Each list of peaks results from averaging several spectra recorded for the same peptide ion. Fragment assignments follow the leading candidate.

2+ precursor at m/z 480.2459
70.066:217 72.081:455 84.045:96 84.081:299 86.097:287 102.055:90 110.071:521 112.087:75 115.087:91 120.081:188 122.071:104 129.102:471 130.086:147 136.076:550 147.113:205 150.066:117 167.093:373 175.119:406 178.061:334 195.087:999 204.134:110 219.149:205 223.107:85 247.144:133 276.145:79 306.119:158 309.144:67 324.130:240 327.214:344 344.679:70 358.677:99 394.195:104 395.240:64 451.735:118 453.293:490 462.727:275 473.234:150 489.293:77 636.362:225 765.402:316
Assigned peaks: 175.119 y(1), 489.293 y(3), 636.362 y(4), 765.402 y(5), 451.735 y(6)²⁺, 195.087 b(2), 324.130 b(3), 306.119 b(3)-H2O, 167.093 a(2), 84.045 E-H2O immonium, 84.081 K-NH3 immonium, 102.055 E immonium, 110.071 H immonium, 112.087 R-NH3 immonium, 120.081 F immonium
Top candidate: GHEFWKR, firm, 99%
PTMs: none; Calculated mass: 958.4773 Da; Bond coverage: 5 of 6; Protein's organism: Escherichia coli

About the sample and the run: The origin of the sample is Escherichia coli. Fragmentation: HCD.